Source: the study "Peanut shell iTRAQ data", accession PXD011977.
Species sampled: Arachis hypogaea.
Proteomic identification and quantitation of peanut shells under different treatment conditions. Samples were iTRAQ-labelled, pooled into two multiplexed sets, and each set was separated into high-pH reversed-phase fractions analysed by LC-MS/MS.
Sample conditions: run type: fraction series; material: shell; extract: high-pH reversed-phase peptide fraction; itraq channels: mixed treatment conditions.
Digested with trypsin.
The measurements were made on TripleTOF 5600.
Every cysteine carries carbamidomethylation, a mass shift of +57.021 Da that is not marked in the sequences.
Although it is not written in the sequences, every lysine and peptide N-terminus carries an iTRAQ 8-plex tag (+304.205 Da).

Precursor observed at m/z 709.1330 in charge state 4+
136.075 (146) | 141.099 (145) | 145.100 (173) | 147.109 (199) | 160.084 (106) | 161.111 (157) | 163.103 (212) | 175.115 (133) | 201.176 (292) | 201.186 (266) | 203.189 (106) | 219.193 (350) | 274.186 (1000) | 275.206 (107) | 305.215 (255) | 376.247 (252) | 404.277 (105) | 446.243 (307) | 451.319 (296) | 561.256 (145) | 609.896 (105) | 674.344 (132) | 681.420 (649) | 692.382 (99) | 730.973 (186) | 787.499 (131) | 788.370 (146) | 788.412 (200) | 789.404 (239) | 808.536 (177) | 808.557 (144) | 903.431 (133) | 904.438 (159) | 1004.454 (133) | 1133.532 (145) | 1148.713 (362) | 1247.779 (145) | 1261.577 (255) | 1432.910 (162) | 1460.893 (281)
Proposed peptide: AKPVSGVNVLQETNNIDGDVR
How sure: 90%
Competing matches: none close
PTMs: only the fixed ones
Formula: C107[13C]14H205N35[15N]2O40
Calculated mass: 2832.5555 Da
Cleavages seen: 11 of 20
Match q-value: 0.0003
Residues whose order the peaks leave open: P3-G6, Q11-N15, G18-D19, V20-R21
Matched peaks:
274.186  y2
446.243  y4
561.256  y5
674.344  y6
376.247  b1
808.557  b2
1148.713  b6
1247.779  b7
681.420  b8++
1460.893  b9
787.499  b10++
1432.910  a9